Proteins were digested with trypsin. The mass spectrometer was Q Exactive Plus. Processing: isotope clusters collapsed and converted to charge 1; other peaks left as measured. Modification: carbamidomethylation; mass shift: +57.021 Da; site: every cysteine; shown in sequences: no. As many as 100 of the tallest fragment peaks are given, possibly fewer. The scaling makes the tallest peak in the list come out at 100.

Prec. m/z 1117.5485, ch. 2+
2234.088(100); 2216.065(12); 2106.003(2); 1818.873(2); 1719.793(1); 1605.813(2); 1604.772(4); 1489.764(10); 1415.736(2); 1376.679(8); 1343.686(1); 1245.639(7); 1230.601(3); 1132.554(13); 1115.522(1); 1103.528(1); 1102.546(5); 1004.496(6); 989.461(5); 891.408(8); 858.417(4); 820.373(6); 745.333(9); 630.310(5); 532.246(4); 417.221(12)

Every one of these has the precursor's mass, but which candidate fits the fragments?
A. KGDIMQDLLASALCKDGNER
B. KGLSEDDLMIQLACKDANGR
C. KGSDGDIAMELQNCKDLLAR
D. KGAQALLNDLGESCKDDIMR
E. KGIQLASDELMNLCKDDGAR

Select B (KGLSEDDLMIQLACKDANGR).

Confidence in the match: confident
Fragment matches: y(4)+ (417.22), y(5)+ (532.25), b(6)+ (630.31), b(7)+ (745.33), y(7)+ (820.37), b(8)+ (858.42), y(8)+ (891.41), b(9)+ (989.46), y(9)+ (1004.50), b(10)+ (1102.55), y(10)-NH3+ (1115.52), y(10)+ (1132.55), b(11)+ (1230.60), y(11)+ (1245.64), b(12)+ (1343.69), y(12)+ (1376.68), y(13)+ (1489.76), y(14)+ (1604.77), y(19)+ (2106.00), precursor+ (2234.09)